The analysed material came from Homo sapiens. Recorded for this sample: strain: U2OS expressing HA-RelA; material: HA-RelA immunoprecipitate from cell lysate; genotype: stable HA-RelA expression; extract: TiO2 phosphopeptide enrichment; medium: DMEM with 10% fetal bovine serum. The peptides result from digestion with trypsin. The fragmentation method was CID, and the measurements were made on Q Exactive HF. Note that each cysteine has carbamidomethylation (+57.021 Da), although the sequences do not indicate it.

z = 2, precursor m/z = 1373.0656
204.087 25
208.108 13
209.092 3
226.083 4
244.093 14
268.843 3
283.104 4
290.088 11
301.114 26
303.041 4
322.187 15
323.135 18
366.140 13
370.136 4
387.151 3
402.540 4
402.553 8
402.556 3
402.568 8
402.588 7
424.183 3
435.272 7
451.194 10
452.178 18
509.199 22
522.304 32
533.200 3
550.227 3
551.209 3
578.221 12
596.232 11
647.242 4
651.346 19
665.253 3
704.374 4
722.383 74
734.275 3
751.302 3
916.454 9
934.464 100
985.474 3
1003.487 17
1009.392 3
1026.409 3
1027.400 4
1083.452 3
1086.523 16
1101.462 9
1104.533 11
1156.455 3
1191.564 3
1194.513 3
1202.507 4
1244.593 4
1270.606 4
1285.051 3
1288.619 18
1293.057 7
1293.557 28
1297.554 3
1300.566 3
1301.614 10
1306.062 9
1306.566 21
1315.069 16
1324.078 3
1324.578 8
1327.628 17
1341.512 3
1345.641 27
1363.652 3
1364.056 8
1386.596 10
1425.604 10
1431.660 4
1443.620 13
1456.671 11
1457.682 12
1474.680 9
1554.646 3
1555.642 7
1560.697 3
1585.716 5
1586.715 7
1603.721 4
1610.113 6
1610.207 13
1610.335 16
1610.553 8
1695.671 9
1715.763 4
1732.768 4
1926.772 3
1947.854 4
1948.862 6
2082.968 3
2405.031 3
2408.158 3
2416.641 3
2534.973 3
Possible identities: {"QPNEGSSSQEEEGPSTS(+79.97)PDAESLFR": "99%"}
PTMs: phosphorylation on S17
Formula: C108H166N31O51P
Monoisotopic mass: 2744.1087 Da
Precursor error: +2.9 ppm
Intensity explained: 60%
Cleavages seen: 10 of 24
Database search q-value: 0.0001
Protein match: Melanoma-associated antigen 4 (MAGEA4, P43358)
Protein's organism: Homo sapiens
Precursor neutral mass: 2744.117 Da
Order taken from the database: Q1-E12, P14-S15, P18-D19, F24-R25
Fragment matches: 208.108 b2-H2O, 209.092 b2-NH3, 226.083 int(NE-H2O), 244.093 int(NE), 283.104 int(NEG-H2O), 301.114 int(NEG), 322.187 y2, 323.135 b3-NH3, 387.151 int(QEE), 435.272 y3, 451.194 b4-H2O, 452.178 b4-NH3, 509.199 b5-NH3, 522.304 y4, 596.232 b6-NH3, 651.346 y5, 704.374 y6-H2O, 722.383 y6, 916.454 y8-H2O, 934.464 y8, 1003.487 y9-H3PO4, 1026.409 b10-H2O, 1027.400 b10-NH3, 1083.452 y9-H2O, 1101.462 y9, 1104.533 y10-H3PO4, 1191.564 y11-H3PO4, 1202.507 y10, 1288.619 y12-H3PO4, 1324.078 parent-H3PO4++, 1324.578 parent-H3PO4++ 13C, 1341.512 b13-H2O, 1345.641 y13-H3PO4, 1364.056 parent-H2O++, 1386.596 y12, 1425.604 y13-H2O, 1443.620 y13, 1474.680 y14-H3PO4, 1554.646 y14-H2O, 1555.642 y14-NH3, 1603.721 y15-H3PO4, 1732.768 y16-H3PO4, 1947.854 y18-H3PO4, 1948.862 y18-H3PO4 13C